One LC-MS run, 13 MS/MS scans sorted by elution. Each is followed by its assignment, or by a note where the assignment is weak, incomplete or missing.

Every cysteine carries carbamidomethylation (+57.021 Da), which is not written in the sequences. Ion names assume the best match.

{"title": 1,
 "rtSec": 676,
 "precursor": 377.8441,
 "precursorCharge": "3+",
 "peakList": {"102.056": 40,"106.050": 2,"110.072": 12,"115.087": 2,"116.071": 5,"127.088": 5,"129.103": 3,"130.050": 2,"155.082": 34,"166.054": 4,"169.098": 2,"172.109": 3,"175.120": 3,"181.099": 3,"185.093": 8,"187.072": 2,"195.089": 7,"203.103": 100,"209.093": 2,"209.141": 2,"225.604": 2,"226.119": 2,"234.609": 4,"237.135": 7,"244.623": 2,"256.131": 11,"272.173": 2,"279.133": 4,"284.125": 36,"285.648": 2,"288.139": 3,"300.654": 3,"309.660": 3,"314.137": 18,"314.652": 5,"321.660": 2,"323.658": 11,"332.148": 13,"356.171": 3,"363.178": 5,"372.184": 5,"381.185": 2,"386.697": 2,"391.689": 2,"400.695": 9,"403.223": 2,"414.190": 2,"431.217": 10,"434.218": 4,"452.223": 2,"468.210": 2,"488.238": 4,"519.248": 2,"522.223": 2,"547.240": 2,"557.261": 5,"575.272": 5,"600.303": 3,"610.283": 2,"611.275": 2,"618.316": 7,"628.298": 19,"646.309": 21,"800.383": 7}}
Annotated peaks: 102.056 imm E, 106.050 y1, 110.072 imm H, 127.088 int(PG-CO), 155.082 int(PG), 169.098 int(AP), 185.093 y2-H2O, 187.072 int(GE), 195.089 b2, 203.103 y2, 209.141 int(HV-CO), 226.119 int(APG), 237.135 int(HV), 244.623 b5++, 256.131 int(SAP), 279.133 b6-H2O++, 284.125 int(PGE), 288.139 b6++, 314.137 b3-H2O, 314.652 b7-H2O++, 323.658 b7++, 332.148 b3, 363.178 b8-H2O++, 372.184 b8++, 391.689 b9-H2O++, 400.695 b9++, 403.223 a4, 431.217 b4, 468.210 y5-H2O, 488.238 b5, 557.261 y6, 575.272 b6, 618.316 a7, 628.298 b7-H2O, 646.309 b7, 800.383 b9
Peptide call: GHHVGSAPGEPS
Est. probability: 0.99
Observed mass: 1130.510 Da; Termini: one end was not made by the enzyme

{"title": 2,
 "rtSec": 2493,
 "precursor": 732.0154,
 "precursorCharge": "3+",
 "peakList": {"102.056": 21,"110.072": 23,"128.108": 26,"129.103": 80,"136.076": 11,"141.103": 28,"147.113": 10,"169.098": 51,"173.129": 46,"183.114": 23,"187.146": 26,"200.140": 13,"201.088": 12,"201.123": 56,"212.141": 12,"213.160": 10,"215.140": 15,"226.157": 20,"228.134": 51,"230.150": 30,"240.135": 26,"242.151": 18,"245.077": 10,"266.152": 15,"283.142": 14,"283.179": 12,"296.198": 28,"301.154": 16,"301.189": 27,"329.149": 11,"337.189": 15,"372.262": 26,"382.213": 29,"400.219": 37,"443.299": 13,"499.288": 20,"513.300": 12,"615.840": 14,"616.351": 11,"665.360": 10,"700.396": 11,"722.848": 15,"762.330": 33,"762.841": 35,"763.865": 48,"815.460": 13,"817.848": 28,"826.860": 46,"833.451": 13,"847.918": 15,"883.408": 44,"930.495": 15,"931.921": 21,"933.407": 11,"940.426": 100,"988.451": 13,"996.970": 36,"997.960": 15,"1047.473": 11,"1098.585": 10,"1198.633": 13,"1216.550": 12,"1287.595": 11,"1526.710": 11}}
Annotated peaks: 102.056 imm E, 129.103 y1-H2O, 147.113 y1, 173.129 a2, 183.114 b2-H2O, 201.123 b2, 296.198 b3-H2O, 762.330 y12++, 817.848 y13-H2O++, 826.860 y13++, 883.408 y14++, 931.921 y15-NH3++, 940.426 y15++, 988.451 y16-NH3++, 996.970 y16++, 1047.473 y17++
Peptide call: VTINLECTNCAQNDEKRK isolated at M+1
Est. probability: 0.90
Observed mass: 2193.024 Da (M+1 peak)

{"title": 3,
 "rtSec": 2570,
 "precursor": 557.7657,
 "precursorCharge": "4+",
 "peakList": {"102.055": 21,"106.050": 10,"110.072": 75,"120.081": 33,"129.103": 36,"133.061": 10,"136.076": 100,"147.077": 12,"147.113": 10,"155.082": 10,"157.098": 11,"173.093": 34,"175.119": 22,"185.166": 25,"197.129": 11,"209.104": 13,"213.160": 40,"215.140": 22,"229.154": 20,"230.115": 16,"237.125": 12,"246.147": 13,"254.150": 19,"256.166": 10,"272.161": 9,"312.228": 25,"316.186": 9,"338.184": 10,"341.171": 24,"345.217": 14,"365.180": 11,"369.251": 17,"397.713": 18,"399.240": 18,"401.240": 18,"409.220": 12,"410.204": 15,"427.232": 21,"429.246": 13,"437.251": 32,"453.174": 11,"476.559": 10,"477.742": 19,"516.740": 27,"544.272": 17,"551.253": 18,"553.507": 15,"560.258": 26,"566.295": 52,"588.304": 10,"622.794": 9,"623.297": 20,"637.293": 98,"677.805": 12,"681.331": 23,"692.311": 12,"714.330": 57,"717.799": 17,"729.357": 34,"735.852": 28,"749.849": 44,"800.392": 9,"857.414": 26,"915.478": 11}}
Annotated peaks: 102.055 imm E, 136.076 imm Y, 155.082 int(PG), 175.119 y1, 338.184 y2, 365.180 y5++, 427.232 b4-NH3, 437.251 y3, 476.559 b14+++, 477.742 y8++, 516.740 b9++, 551.253 b10-H2O++, 560.258 b10++, 566.295 y4, 637.293 b12++, 714.330 b14++, 729.357 y5, 749.849 b15++, 800.392 y6, 857.414 y7
Peptide call: IRSSDDRSDSPGPGAYEVYR isolated at M+1
Est. probability: 0.99
Observed mass: 2227.034 Da (M+1 peak)

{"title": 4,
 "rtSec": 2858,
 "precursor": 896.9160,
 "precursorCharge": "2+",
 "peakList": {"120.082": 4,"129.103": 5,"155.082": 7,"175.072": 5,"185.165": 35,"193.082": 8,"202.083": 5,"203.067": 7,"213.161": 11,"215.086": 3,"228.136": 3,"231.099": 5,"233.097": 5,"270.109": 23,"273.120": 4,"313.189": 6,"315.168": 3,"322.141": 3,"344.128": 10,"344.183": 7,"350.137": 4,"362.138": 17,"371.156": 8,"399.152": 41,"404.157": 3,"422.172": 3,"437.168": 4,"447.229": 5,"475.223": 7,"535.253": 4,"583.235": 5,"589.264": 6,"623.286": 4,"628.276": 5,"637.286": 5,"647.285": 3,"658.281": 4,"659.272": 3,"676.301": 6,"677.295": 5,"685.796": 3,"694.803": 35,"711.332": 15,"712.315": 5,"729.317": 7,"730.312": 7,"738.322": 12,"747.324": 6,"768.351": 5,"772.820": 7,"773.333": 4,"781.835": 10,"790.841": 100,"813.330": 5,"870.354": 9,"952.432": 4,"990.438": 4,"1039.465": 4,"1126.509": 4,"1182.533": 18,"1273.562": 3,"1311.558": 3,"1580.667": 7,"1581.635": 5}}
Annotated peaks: 120.082 imm F, 175.072 y2-H2O, 185.165 a2, 193.082 y2, 213.161 b2, 270.109 int(PGD), 313.189 int(PSK), 322.141 int(SSF), 350.137 int(SFD), 399.152 int(PGDE), 437.168 y4-H2O, 583.235 int(PGDEPS), 647.285 y13-H2O++, 781.835 y16-H2O++, 790.841 y16++, 813.330 y8, 870.354 y9, 1182.533 y12, 1311.558 y13, 1580.667 y16
Peptide call: VIPGDEPSKGPSSSFDSS
Est. probability: 0.85
Observed mass: 1791.817 Da; Termini: one end was not made by the enzyme

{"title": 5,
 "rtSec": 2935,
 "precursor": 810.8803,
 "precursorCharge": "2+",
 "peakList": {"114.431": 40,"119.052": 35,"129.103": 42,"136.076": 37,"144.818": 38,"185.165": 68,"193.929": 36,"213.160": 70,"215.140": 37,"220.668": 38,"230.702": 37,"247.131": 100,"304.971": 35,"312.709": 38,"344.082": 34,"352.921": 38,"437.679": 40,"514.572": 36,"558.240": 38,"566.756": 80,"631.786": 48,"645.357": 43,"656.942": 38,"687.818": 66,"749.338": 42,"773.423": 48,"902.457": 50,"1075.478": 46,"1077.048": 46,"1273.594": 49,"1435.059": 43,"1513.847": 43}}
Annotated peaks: 247.131 y2, 558.240 b9-NH3++, 566.756 b9++, 645.357 y5, 687.818 b11++, 773.423 y6, 902.457 y7, 1273.594 y10
Peptide call: LSM[+15.9949]NEQEQRLEID
Est. probability: 0.99
Observed mass: 1619.746 Da; Termini: one end was not made by the enzyme

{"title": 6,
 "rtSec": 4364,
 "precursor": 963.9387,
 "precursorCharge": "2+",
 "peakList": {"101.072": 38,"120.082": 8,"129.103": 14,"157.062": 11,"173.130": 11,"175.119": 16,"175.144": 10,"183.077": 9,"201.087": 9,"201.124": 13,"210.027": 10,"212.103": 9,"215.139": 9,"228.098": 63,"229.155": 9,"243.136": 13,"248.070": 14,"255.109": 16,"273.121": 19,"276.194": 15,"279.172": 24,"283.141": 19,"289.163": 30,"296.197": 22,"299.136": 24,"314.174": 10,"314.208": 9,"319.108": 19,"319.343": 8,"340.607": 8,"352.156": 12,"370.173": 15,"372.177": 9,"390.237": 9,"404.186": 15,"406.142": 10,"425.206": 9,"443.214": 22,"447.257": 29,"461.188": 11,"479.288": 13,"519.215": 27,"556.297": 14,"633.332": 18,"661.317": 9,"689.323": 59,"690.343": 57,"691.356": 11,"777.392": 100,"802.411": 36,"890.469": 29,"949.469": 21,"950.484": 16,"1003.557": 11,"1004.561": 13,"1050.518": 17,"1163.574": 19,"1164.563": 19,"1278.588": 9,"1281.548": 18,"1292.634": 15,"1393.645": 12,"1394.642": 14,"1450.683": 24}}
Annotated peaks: 101.072 imm Q, 120.082 imm F, 175.119 y1, 255.109 b3-H2O, 273.121 b3, 289.163 y2, 404.186 y3, 519.215 y4, 689.323 y6, 802.411 y7, 949.469 y8, 1050.518 y9, 1164.563 y10, 1278.588 y11
Peptide call: GSQLDM[+15.9949]NNTFLGLDDNR isolated at M+1
Est. probability: 0.99
Observed mass: 1925.863 Da (M+1 peak)

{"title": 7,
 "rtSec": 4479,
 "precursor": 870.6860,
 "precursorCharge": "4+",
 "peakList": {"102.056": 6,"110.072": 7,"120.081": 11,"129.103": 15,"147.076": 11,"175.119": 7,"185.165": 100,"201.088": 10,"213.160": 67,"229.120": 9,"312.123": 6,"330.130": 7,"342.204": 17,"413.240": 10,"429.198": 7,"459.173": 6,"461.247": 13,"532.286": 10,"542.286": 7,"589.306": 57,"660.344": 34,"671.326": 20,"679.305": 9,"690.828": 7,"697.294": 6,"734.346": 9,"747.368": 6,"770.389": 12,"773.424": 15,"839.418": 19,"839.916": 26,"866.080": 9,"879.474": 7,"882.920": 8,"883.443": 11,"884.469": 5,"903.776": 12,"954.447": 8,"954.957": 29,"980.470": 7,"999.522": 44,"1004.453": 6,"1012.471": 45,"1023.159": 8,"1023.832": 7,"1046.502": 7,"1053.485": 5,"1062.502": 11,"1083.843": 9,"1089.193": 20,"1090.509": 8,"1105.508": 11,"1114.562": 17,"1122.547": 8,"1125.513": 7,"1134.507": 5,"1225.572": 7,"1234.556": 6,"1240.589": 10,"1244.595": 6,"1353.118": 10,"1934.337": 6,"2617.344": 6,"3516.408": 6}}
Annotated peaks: 102.056 imm E, 110.072 imm H, 175.119 y1, 185.165 a2, 201.088 int(EA), 213.160 b2, 229.120 int(VE), 330.130 int(EAE), 342.204 b3, 413.240 b4, 429.198 int(VEAE), 459.173 int(EAEE), 461.247 y4, 532.286 y5, 542.286 b5, 589.306 y6, 660.344 y7, 671.326 b6, 679.305 int(PISHED), 690.828 y13++, 734.346 y14++, 770.389 b7, 773.424 y8, 839.418 y16++, 839.916 y16++ iso1, 882.920 y17++, 884.469 y9-H2O, 954.957 y19++, 999.522 y10, 1012.471 y20++, 1053.485 y21-NH3++, 1089.193 y31+++, 1105.508 y22++, 1114.562 y11, 1225.572 y12-H2O, 1353.118 b25++
Peptide call: IVEAEEVLKEQSVDGSSPISHEDPEIAGAAQSR isolated at M+2
Est. probability: 0.80
Could also be: IVEAEEVLKEQ[+0.9840]SVDGSSPISHEDPEIAGAAQSR isolated at M+1 (0.20)
The 1 Da shift has two readings: isotope or deamidation.
Observed mass: 3478.715 Da (M+2 peak)

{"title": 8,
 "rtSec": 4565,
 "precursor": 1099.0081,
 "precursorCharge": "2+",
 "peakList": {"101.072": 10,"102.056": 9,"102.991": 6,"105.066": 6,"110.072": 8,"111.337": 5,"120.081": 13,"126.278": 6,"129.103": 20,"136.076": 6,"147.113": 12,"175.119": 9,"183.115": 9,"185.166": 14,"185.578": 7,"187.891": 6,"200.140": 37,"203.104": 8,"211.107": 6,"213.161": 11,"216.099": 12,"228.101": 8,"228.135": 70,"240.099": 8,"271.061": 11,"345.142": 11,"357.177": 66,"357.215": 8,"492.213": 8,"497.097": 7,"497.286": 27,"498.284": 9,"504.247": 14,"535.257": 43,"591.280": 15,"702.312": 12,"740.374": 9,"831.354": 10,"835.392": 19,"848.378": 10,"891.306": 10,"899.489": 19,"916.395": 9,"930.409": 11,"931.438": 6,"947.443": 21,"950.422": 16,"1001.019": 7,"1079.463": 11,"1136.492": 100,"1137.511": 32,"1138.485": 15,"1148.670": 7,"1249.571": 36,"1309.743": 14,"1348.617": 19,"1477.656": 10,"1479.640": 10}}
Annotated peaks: 101.072 imm Q, 102.056 imm E, 120.081 imm F, 129.103 y1-H2O, 147.113 y1, 185.166 int(VI-CO), 200.140 a2, 211.107 b2-NH3, 213.161 int(VI), 216.099 int(SQ), 228.135 b2, 345.142 int(SQE), 357.177 b3, 357.215 y3-H2O, 504.247 b4, 535.257 y4, 591.280 b5, 702.312 b6-NH3, 831.354 b7-NH3, 835.392 y7, 848.378 b7, 930.409 b8-NH3, 947.443 b8, 950.422 y8, 1079.463 y9, 1136.492 y10, 1249.571 y11, 1348.617 y12, 1477.656 y13
Peptide call: NLEFSQEVIGEDSNVCEVK isolated at M+1
Est. probability: 0.99
Observed mass: 2196.002 Da (M+1 peak)

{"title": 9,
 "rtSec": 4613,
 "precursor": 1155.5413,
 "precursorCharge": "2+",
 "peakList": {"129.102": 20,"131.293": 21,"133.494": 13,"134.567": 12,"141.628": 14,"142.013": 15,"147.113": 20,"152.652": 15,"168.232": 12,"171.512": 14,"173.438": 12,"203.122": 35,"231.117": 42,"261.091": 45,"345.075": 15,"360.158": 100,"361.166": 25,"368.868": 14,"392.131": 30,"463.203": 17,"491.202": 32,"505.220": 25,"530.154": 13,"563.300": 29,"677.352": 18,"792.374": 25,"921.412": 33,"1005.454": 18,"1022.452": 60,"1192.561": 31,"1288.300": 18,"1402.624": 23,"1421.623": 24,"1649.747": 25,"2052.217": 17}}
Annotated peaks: 129.102 y1-H2O, 147.113 y1, 203.122 a2, 231.117 b2, 261.091 int(ME), 360.158 b3, 392.131 int(MEM), 463.203 a4, 491.202 b4, 563.300 y5, 677.352 y6, 792.374 y7, 921.412 y8, 1005.454 y9-NH3, 1022.452 y9, 1192.561 y11, 1421.623 y13
Peptide call: VMEMLGGGLNDGITEDNTESVK isolated at M+1
Est. probability: 0.99
Observed mass: 2309.068 Da (M+1 peak)

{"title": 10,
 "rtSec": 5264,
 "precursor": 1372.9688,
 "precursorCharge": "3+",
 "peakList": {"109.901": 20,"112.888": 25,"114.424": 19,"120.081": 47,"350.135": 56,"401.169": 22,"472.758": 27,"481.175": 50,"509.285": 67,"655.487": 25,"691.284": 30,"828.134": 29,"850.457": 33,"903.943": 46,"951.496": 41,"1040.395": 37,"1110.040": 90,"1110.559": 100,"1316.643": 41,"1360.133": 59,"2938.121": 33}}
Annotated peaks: 120.081 imm F, 350.135 b3, 481.175 b4, 509.285 y4, 691.284 b6-H2O, 850.457 y7, 903.943 y16++, 951.496 y8, 1040.395 b9, 1110.040 y20++
Peptide call: SDFMVEMEAEVESPSEVPVSEPSSVEQEVTNVQPQHK isolated at M+2
Est. probability: 0.60
Observed mass: 4115.885 Da (M+2 peak)

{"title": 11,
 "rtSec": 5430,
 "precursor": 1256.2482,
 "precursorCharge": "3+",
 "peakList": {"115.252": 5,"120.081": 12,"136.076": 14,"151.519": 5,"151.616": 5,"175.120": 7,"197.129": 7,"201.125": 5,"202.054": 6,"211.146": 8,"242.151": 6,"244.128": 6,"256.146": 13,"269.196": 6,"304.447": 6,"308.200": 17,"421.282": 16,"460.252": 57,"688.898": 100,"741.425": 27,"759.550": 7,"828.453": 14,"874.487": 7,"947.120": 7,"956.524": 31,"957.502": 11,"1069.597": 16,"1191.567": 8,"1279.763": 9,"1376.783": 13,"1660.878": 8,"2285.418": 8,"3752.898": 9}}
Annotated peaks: 136.076 imm Y, 175.120 y1, 211.146 int(PI), 242.151 int(IGA), 421.282 int(PPII), 460.252 y4, 688.898 y14++, 741.425 y7, 828.453 y8, 956.524 y10, 1069.597 y11, 1376.783 y14
Peptide call: TGSDYMDTSMSNGGNGLDSQSPWPPIIGASPALPSTR isolated at M+2
Est. probability: 0.50
Observed mass: 3765.723 Da (M+2 peak)

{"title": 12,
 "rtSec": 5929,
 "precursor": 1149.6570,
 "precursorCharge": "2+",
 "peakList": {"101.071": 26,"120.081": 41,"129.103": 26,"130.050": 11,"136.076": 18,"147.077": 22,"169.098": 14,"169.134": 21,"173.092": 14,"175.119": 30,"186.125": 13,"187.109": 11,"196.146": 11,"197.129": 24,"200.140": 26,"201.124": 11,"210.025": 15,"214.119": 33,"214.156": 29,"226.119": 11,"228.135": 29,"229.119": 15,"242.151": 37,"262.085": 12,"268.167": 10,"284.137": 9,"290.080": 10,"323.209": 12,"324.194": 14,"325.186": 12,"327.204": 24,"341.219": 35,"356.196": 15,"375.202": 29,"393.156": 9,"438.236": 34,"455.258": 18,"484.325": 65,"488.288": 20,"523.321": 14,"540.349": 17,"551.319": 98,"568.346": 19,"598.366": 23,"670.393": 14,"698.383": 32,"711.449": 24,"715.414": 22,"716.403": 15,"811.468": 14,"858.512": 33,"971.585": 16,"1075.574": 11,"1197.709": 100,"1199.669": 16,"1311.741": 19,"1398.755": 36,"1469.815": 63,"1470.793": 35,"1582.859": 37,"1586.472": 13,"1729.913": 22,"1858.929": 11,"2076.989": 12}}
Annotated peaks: 101.071 a1, 120.081 imm F, 169.134 int(PV-CO), 175.119 y1, 186.125 int(VN-CO), 197.129 int(PV), 200.140 int(NL-CO), 214.119 int(VN), 214.156 a2, 228.135 int(NL), 242.151 b2, 323.209 b3-H2O, 324.194 b3-NH3, 325.186 int(LNP), 327.204 int(LVN), 341.219 b3, 375.202 int(NLF), 438.236 b4-NH3, 455.258 b4, 484.325 y4, 488.288 int(NLFI), 540.349 a5, 551.319 b5-NH3, 568.346 b5, 598.366 y5, 698.383 b6-NH3, 711.449 y6, 715.414 b6, 811.468 b7-NH3, 858.512 y7, 1197.709 y10, 1311.741 y11, 1398.755 y12, 1469.815 y13
Peptide call: QLVNLFIASNPELFLNPVIR isolated at M+1
Est. probability: 0.99
Observed mass: 2297.299 Da (M+1 peak)

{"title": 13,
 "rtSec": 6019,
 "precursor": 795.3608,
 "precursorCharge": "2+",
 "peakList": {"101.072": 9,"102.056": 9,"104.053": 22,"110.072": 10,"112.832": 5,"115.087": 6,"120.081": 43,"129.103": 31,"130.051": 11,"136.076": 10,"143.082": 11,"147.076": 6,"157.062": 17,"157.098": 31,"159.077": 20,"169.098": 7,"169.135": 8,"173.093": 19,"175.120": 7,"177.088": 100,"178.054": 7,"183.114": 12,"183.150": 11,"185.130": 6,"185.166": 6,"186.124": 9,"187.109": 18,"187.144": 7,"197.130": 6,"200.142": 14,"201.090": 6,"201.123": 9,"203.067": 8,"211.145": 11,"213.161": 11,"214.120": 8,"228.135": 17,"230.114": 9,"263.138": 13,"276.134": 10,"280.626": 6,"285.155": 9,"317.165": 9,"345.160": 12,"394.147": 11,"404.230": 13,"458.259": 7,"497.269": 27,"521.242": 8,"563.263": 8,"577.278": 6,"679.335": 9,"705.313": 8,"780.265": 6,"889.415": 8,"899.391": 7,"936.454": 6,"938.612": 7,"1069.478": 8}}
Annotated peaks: 104.053 imm M, 120.081 imm F, 129.103 a2, 157.098 b2, 159.077 y2-H2O, 169.098 int(VS-H2O), 177.088 y2, 187.109 int(VS), 200.142 a3, 214.120 int(GGV), 228.135 b3, 276.134 int(AGF), 285.155 b4, 345.160 int(MGGV), 394.147 int(DFM), 521.242 y6, 563.263 b6, 1069.478 b10
Peptide call: GVAGFMIDFMMGGVSA
Est. probability: 0.75
Observed mass: 1588.707 Da

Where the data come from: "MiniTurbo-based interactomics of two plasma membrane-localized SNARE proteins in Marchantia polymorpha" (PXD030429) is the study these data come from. The origin of the sample is Marchantia polymorpha. Digested with trypsin. These are HCD spectra acquired on Q Exactive.